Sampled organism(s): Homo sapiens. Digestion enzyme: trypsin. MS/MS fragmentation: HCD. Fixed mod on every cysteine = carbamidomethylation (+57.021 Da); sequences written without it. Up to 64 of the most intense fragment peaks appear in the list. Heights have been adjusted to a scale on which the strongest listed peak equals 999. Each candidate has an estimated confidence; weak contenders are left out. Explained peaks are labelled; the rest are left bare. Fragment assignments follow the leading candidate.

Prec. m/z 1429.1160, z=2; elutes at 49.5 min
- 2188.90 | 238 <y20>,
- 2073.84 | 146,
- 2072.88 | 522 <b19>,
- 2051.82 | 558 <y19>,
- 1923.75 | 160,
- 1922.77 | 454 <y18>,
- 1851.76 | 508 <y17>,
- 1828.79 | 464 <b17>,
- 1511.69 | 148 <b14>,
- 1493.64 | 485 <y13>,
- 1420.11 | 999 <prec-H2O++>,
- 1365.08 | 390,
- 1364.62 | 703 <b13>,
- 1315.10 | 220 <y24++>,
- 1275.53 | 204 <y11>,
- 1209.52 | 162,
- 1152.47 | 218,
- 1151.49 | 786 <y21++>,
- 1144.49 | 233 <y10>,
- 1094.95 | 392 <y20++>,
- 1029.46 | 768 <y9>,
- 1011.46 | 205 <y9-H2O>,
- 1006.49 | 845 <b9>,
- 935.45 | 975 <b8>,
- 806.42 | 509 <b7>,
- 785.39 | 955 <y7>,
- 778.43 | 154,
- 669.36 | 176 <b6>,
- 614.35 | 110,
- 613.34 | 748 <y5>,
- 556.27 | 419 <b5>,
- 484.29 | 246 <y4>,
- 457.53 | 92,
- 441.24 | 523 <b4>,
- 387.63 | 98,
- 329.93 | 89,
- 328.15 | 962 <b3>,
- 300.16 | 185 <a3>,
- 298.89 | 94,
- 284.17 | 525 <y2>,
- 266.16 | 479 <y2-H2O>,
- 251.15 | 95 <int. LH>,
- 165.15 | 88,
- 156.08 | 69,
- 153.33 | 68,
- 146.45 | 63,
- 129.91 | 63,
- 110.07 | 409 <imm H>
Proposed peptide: (ac)-ADVLDLHEAGGEDFAMDEDGDESIHK
Reliability: high, 99%
Mods: acetylation on the N-terminus
Elemental formula: C119H177N31O49S
Monoisotopic mass: 2856.2032 Da
Precursor mass error: +5.0 ppm
Intensity explained: 89%
Backbone bonds with an ion: 17 of 25
Neutral mass: 2856.217 Da